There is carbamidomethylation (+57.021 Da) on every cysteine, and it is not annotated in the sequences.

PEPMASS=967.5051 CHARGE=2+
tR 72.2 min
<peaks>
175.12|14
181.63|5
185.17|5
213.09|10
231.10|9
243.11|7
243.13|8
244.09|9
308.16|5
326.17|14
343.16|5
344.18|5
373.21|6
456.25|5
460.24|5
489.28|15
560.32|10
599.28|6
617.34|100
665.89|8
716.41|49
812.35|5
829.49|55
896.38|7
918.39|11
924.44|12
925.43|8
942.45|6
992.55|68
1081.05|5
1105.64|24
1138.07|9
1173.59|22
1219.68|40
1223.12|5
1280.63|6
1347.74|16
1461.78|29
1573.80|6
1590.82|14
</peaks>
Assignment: ETIENQNLYLVGASNIR
ID confidence: 99%
Molecular formula: C83H136N24O29
Calculated mass: 1932.9905 Da
Mass error: +2.7 ppm
Intensity explained: 82%
Cleavages seen: 13 of 16
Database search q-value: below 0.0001
Stretches of unproven order: E1-T2, S14-I16
Explained peaks:
<peaks>
175.12|14 (y1)
181.63|5 (?)
185.17|5 (?)
213.09|10 (b2-H2O)
231.10|9 (b2)
243.11|7 (int NQ)
243.13|8 (int IE)
244.09|9 (int EN)
308.16|5 (?)
326.17|14 (b3-H2O)
343.16|5 (?)
344.18|5 (b3)
373.21|6 (?)
456.25|5 (?)
460.24|5 (?)
489.28|15 (y4)
560.32|10 (y5)
599.28|6 (?)
617.34|100 (y6)
665.89|8 (?)
716.41|49 (y7)
812.35|5 (b7-NH3)
829.49|55 (y8)
896.38|7 (?)
918.39|11 (?)
924.44|12 (b8-H2O)
925.43|8 (b8-NH3)
942.45|6 (b8)
992.55|68 (y9)
1081.05|5 (?)
1105.64|24 (y10)
1138.07|9 (?)
1173.59|22 (?)
1219.68|40 (y11)
1223.12|5 (?)
1280.63|6 (?)
1347.74|16 (y12)
1461.78|29 (y13)
1573.80|6 (y14-NH3)
1590.82|14 (y14)
</peaks>

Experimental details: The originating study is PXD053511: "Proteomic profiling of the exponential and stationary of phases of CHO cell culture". The biological source of the sample is Cricetulus griseus. Recorded for this sample: strain: CHO-K1GS (non-antibody producing); material: cell pellet; medium: CD FortiCHO with 4 mM L-glutamine; treatment: cycloheximide before harvest; dose: 100 µg/ml for 5 min; time: 96 h (exponential phase). Proteins were proteolysed with trypsin. Spectra were recorded on Orbitrap Eclipse using HCD fragmentation.